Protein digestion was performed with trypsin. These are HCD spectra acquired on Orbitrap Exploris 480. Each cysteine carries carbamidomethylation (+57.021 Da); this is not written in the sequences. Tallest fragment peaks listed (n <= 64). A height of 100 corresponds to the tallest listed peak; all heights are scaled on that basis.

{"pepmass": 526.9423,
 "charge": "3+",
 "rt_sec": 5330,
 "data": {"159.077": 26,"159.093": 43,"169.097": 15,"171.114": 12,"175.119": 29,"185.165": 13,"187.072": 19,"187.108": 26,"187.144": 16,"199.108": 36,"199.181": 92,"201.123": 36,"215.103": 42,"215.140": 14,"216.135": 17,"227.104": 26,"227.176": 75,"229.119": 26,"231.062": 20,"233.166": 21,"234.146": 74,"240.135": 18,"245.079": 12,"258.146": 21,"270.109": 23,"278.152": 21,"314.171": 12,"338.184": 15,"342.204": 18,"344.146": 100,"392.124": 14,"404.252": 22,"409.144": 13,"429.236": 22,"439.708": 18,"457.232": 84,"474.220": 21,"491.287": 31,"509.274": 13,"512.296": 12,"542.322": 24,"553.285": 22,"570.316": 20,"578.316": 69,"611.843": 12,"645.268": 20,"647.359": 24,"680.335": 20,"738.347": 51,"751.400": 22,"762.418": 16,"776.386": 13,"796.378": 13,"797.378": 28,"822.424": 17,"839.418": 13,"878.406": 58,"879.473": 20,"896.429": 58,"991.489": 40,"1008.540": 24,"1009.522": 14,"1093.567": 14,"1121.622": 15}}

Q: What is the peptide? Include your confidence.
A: ILDDILGTCSSGISK
Reliability: 0.99

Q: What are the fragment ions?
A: {"y2": 234.146, "y4": 404.252, "y5": 491.287, "y6": 578.316, "y7": 738.347, "b2": 227.176, "b3": 342.204, "b4": 457.232, "b5": 570.316, "y2-H2O": 216.135, "y9-H2O": 878.406, "y9-H2O^2": 439.708, "y10-H2O": 991.489, "y11-NH3^2": 553.285, "a2": 199.181, "a4": 429.236, "a5": 542.322, "int GT": 159.077, "int LG": 171.114, "int IS": 201.123, "int LD": 229.119, "int DD": 231.062, "int SGI-H2O": 240.135, "int SGI": 258.146, "int LDD": 344.146, "int CSSG": 392.124}